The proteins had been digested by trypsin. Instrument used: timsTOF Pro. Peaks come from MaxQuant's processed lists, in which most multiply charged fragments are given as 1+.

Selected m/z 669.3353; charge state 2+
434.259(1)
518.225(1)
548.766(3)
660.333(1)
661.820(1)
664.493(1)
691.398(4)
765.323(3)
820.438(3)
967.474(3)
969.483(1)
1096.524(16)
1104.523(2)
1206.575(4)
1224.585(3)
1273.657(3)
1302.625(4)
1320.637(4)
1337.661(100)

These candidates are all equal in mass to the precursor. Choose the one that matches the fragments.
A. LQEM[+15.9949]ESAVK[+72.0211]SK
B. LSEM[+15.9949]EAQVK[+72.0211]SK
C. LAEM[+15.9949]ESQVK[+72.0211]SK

A; LQEM[+15.9949]ESAVK[+72.0211]SK. b and y ions matched in the spectrum: 9 for A, 3 for B and 3 for C.

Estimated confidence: strong, 90%
Assigned peaks: 434.259: y3; 691.398: y6; 820.438: y7; 967.474: y8; 1096.524: y9; 548.766: y9++; 1224.585: y10; 518.225: b4; 1104.523: b9; 1206.575: y10-H2O; 660.333: prec-H2O++; 1337.661: prec